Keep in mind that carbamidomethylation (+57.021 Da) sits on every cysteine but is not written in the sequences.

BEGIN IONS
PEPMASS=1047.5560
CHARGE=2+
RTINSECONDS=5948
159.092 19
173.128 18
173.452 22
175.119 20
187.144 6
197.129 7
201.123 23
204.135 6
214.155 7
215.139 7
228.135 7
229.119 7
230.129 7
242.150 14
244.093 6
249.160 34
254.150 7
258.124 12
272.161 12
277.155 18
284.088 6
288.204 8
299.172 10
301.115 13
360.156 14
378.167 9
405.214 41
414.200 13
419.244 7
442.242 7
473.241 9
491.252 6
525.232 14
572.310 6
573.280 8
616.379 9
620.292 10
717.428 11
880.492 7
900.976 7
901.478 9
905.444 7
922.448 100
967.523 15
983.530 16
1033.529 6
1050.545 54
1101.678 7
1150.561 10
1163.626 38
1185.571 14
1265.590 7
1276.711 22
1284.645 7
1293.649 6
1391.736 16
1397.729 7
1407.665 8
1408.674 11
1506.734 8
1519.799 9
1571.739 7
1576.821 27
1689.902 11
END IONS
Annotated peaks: y1 175.119 | y2 288.204 | y3 419.244 | y7 922.448 | y8 1050.545 | y9 1163.626 | y10 1276.711 | y11 1391.736 | y12 1519.799 | y13 1576.821 | y14 1689.902 | b2 277.155 | b3 405.214 | y15-NH3^2 900.976 | a2 249.160 | int. DI-CO 201.123 | int. IQ-CO 214.155 | int. DI 229.119 | int. IQ 242.150 | int. QD 244.093 | int. QLG 299.172 | int. GQD 301.115 | int. LGQD 414.200 | y15-NH3^2 isotope 901.478
Best candidate: YIQLGQDIIKPYNEMIR
Match confidence: 0.99
Alternatives: nothing close
Modified residues: none | Error: -0.2 ppm | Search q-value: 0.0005 | Species: Fusobacterium nucleatum | Order not fixed by the main ion series: Y1-I2, P11-E14
Likely also present: EFTLVVAADGSTATLTDAEGK (2+, m/z 1048.53): y2 204.135 | b3 378.167 | b4 491.252 | y6 620.292 | y12 1150.561 | y13 1265.590 | y15 1407.665 | y16 1506.734

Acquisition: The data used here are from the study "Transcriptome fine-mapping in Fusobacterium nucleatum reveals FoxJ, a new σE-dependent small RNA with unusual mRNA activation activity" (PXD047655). Source organism: Fusobacterium nucleatum subsp. nucleatum ATCC 23726. The sample: strain: ATCC 23726; material: cells; genome: NZ_CP028109.1. Digestion protease: trypsin. The spectra come from Orbitrap Fusion, and fragmentation was by HCD.